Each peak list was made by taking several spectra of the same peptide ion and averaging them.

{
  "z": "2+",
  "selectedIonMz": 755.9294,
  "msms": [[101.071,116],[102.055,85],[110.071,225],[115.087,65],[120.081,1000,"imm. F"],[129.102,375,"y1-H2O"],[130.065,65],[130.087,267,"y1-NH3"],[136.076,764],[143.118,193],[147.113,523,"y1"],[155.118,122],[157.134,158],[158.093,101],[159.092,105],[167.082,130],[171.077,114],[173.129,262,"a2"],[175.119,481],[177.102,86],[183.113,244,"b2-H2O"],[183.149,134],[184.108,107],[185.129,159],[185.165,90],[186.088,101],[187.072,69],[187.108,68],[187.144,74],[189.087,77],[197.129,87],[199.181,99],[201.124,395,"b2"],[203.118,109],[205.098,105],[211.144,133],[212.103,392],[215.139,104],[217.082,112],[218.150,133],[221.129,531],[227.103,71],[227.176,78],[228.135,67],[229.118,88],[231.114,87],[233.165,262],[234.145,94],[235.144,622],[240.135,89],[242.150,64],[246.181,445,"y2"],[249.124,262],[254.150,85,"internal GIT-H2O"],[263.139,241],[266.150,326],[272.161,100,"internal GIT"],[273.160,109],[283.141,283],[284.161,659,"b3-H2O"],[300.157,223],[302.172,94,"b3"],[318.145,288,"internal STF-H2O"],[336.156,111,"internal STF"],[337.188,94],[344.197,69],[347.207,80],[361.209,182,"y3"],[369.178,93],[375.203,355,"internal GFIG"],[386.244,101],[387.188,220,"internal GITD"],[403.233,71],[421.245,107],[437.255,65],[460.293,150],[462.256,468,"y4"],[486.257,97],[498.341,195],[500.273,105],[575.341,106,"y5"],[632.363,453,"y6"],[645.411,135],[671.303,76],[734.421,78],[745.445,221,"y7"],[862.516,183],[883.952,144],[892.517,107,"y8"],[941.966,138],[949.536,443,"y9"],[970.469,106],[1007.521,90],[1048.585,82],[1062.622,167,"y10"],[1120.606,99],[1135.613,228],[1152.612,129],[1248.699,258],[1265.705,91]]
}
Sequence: LSTFLGFIGITDVK (near certain, 99%)
Theoretical neutral mass: 1509.8443 Da; Intensity explained: 40%; Protein match: FMN-dependent NADH:quinone oxidoreductase (azoR, P41407); Protein positions: 157-170; Species: Escherichia coli; Order taken from the database: L1-S2

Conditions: Species sampled: Escherichia coli. Fragmentation type: HCD.